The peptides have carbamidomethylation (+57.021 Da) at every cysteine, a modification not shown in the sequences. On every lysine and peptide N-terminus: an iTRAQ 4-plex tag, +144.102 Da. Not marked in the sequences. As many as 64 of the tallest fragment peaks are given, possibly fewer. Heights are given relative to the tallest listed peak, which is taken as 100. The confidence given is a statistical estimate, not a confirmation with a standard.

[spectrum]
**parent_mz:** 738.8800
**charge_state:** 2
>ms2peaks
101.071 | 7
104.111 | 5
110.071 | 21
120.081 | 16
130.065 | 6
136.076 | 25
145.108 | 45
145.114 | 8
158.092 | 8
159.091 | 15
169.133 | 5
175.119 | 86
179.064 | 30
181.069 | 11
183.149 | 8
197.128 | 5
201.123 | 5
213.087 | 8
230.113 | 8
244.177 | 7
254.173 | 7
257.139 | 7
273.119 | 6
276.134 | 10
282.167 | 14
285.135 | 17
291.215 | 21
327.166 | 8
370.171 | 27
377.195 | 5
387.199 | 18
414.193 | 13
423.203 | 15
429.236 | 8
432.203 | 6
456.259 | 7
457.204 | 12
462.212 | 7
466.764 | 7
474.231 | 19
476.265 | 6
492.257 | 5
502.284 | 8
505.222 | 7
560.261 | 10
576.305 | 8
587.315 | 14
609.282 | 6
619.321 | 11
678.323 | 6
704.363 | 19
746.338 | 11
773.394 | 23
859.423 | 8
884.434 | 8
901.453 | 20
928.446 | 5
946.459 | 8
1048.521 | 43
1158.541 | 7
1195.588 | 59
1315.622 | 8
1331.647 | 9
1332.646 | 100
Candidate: HFFQWLSPDR
Reliability: almost certain
Theoretical neutral mass: 1475.7432 Da; Precursor error: +1.5 ppm; Cleavages seen: 8 of 9; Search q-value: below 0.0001; From protein: Spermatogenesis associated 31 subfamily D, member 1D (Spata31d1d, E9Q5W2); Location: 1040-1049
Explained peaks:
101.071	imm. Q
110.071	imm. H
120.081	imm. F
145.108	tag ion
158.092	y1-NH3
159.091	imm. W
175.119	y1
201.123	LS internal
213.087	PD internal
254.173	a1
273.119	y2-NH3
276.134	FQ internal
282.167	b1
370.171	y3-NH3
387.199	y3
423.203	FFQ internal
429.236	b2
457.204	y4-NH3
462.212	FQW internal
474.231	y4
576.305	b3
587.315	y5
609.282	FFQW internal
704.363	b4
773.394	y6
884.434	y7-NH3
901.453	y7
1048.521	y8
1195.588	y9

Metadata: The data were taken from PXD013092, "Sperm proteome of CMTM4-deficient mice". The sample under study is from Mus musculus. Recorded for this sample: material: sperm; itraq mix: Cmtm4 knockout and wild type. The proteins underwent trypsin digestion. Source instrument: Q Exactive.